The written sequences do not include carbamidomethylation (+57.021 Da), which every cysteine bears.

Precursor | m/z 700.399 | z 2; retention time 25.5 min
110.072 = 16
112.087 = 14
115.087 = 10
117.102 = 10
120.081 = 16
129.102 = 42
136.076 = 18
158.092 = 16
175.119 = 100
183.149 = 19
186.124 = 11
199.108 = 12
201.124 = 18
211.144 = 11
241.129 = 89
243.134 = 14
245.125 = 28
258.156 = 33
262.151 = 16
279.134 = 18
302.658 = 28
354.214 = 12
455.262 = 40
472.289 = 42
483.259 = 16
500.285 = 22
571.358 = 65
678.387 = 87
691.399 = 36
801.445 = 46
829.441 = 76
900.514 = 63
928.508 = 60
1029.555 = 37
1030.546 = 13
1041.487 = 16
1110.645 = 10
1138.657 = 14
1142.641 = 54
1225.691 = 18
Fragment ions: 175.119 y1; 262.151 y2; 472.289 y4; 571.358 y5; 801.445 y7; 900.514 y8; 1029.555 y9; 1142.641 y10; 258.156 b2; 500.285 b4; 829.441 b7; 928.508 b8; 1138.657 b10; 1225.691 b11; 158.092 y1-NH3; 245.125 y2-NH3; 455.262 y4-NH3; 241.129 b2-NH3; 354.214 b3-NH3; 483.259 b4-NH3; 1110.645 a10; 691.399 precursor-H2O 2+; 183.149 internal PI-CO; 201.124 internal VT; 211.144 internal PI; 243.134 internal IE; 112.087 imm. R-NH3
Proposed peptide: TRIEVTEVPISR
Confidence: near certain
Modifications: none
Theoretical neutral mass: 1398.7831 Da
Share of listed intensity explained: 76%
Bond coverage: 8 of 11
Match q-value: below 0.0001

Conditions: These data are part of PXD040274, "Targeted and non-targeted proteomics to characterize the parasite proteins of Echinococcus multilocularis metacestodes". Material from Echinococcus multilocularis was analysed. The sample: material: metacestode vesicle tissue; method: nanoLC C18, Q Exactive, data-dependent label-free. Proteins were digested with trypsin. Fragmentation was done with HCD.